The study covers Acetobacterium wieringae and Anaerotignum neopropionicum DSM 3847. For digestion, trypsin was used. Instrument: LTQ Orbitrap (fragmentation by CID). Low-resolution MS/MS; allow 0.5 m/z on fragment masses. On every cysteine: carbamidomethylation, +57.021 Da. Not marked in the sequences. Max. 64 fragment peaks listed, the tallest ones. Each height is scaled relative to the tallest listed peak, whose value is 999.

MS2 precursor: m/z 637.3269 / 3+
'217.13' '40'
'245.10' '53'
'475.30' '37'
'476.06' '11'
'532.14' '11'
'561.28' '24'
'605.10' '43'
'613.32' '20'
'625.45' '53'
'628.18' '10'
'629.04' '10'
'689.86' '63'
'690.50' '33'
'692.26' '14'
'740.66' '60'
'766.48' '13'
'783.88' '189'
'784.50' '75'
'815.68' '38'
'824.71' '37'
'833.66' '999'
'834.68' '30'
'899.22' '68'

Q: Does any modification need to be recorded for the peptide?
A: No, nothing to report.

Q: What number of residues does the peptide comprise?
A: Length: 18 residues.

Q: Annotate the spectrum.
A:
y6 692.26
y8²⁺ 475.30
y10²⁺ 561.28
y11²⁺ 605.10
y13²⁺ 689.86
y14²⁺ 740.66
y15²⁺ 783.88
y16²⁺ 833.66
y17²⁺ 899.22
b2 245.10
a2 217.13

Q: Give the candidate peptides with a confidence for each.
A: IMVSTVASGDTRPYVGEK
P(correct): 99%
Alternatives: nothing close